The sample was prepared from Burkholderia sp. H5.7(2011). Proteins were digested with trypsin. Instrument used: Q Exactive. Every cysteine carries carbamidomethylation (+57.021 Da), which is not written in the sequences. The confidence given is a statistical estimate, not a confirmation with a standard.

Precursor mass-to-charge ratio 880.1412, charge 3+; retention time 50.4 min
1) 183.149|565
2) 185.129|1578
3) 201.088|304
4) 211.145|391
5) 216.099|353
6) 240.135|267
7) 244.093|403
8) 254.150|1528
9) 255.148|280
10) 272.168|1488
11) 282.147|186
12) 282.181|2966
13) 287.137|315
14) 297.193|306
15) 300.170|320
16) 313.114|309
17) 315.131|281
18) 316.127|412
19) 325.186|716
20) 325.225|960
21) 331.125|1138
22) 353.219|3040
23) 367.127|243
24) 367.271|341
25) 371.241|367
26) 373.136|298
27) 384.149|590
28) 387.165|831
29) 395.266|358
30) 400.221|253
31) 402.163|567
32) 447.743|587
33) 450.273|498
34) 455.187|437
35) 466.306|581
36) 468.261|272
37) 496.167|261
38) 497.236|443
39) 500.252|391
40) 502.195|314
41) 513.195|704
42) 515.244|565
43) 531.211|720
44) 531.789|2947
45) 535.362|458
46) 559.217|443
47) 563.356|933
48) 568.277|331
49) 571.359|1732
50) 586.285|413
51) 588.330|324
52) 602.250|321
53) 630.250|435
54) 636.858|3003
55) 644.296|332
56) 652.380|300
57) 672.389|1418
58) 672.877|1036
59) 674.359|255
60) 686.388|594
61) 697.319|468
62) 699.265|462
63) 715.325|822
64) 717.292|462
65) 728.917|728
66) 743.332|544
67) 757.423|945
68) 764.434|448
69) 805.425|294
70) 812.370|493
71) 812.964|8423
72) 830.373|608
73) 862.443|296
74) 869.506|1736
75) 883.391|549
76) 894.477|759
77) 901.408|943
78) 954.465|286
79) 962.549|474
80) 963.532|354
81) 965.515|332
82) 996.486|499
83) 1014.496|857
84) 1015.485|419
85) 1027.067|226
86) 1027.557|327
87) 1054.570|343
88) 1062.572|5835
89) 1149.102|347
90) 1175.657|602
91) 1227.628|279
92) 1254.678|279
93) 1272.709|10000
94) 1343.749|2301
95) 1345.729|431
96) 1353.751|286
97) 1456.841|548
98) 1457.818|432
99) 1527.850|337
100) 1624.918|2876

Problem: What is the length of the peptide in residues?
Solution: Peptide length = 26 residues.

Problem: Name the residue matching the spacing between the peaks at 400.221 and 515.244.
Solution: The peaks are 115.023 apart, matching aspartate (D) with residue mass 115.027.

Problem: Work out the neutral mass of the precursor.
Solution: 2637.402 Da, i.e. (m/z − 1.00728) × 3.

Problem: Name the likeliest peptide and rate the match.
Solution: ALSAGDAEWLPALAPLPAHADTVVPR - very strong

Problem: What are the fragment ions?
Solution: int(LP-28) (183.149) | b2 (185.129) | int(AE) (201.088) | int(LP) (211.145) | int(SAG) (216.099) | int(AGD) (244.093) | b3-18 (254.150) | y2-17 (255.148) | int(LPA) (282.181) | int(WL) (300.170) | int(AGDA) (315.131) | b4-18 (325.186) | int(SAGD) (331.125) | int(PALA) (353.219) | y3 (371.241) | int(GDAE) (373.136) | int(AEW) (387.165) | int(LPAL) (395.266) | b5 (400.221) | y8(2+) (447.743) | int(PALAP) (450.273) | int(WLPA) (468.261) | b6-18 (497.236) | int(AEWL) (500.252) | int(DAEW) (502.195) | b6 (515.244) | y10(2+) (531.789) | int(PALAPL) (563.356) | b7-18 (568.277) | y5 (571.359) | b7 (586.285) | y11(2+) (588.330) | y12(2+) (636.858) | y6 (686.388) | b8-18 (697.319) | b8 (715.325) | y14(2+) (728.917) | y7 (757.423) | y15(2+) (764.434) | y16(2+) (812.964) | y17(2+) (869.506) | b9-18 (883.391) | y8 (894.477) | b9 (901.408) | y18(2+) (962.549) | y9 (965.515) | b10-18 (996.486) | b10 (1014.496) | y19(2+) (1027.067) | y10 (1062.572) | y11 (1175.657) | y12 (1272.709) | y13 (1343.749) | y14 (1456.841) | y16 (1624.918)

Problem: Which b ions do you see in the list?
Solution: b2, b5, b6, b7, b8, b9 and b10.

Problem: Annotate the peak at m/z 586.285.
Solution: m/z 586.285: b7, the first 7 residues (ALSAGDA), charge 1+.